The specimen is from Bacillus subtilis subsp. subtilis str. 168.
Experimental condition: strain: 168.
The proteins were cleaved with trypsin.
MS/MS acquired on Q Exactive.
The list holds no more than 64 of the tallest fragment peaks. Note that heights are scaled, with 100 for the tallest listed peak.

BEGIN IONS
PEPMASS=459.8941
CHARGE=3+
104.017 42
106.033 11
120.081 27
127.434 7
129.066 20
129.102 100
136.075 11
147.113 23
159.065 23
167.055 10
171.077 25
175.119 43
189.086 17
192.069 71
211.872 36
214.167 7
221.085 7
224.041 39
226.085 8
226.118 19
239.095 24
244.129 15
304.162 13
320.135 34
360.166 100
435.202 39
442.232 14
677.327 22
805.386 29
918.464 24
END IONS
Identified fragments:
  175.119 y1
  304.162 y2
  435.202 y3
  677.327 y5
  805.386 y6
  918.464 y7
  189.086 a2
Possible identities:
#1 TDDKIQELMER, probability 99%
Mods: none
Calculated mass: 1376.6606 Da
Precursor mass error: -0.1 ppm
Matched intensity: 22%
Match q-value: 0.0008
Protein match: Succinate dehydrogenase flavoprotein subunit (sdhA, P08065)
Location: 475-485
Taxon: Bacillus subtilis
Neutral mass: 1376.660 Da